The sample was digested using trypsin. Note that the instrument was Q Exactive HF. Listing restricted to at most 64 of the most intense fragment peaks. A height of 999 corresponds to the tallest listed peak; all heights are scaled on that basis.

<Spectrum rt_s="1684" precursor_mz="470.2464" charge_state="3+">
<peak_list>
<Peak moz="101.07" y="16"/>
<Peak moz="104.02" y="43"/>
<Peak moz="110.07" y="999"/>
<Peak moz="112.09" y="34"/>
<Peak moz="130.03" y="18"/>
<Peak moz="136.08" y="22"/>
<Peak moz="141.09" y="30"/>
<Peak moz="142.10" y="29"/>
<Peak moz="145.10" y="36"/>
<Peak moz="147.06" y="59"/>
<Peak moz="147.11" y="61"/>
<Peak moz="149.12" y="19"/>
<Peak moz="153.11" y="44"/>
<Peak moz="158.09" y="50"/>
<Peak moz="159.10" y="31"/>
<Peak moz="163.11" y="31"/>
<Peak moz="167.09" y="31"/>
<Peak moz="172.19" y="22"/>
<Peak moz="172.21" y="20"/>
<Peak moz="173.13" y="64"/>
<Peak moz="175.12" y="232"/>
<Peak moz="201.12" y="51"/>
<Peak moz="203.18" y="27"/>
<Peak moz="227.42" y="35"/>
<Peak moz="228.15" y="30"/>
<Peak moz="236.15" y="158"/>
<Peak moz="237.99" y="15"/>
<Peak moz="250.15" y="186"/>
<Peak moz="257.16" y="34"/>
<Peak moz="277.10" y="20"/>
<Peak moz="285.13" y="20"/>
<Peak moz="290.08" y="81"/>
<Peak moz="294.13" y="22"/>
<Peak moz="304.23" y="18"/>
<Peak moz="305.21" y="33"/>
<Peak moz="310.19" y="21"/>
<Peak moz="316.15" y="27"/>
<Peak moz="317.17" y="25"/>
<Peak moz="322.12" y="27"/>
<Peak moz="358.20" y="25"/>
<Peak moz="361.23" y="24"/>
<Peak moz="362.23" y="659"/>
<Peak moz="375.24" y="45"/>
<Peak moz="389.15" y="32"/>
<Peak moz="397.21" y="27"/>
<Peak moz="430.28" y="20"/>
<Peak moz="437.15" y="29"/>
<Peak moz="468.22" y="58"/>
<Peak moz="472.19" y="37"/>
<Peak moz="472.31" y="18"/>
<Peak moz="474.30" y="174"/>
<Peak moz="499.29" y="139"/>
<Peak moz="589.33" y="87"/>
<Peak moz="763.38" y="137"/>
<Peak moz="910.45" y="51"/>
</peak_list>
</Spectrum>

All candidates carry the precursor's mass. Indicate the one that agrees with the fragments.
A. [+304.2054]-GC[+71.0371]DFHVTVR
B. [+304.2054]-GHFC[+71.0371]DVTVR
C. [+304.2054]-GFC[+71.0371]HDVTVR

B, namely [+304.2054]-GHFC[+71.0371]DVTVR.

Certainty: 0.90
Peak identities: imm(H) 110.07, imm(R-NH3) 112.09, y1-NH3 158.09, internal-VT-CO 173.13, y1 175.12, internal-VT 201.12, b2^2+ 250.15, y2-NH3 257.16, internal-C[+71.0371]D 290.08, internal-FC[+71.0371]-CO 294.13, internal-FC[+71.0371] 322.12, y3-NH3 358.20, b1 362.23, y3 375.24, internal-C[+71.0371]DV 389.15, internal-FC[+71.0371]D 437.15, b5^2+ 468.22, y4 474.30, b2 499.29, y5 589.33, y6 763.38, y7 910.45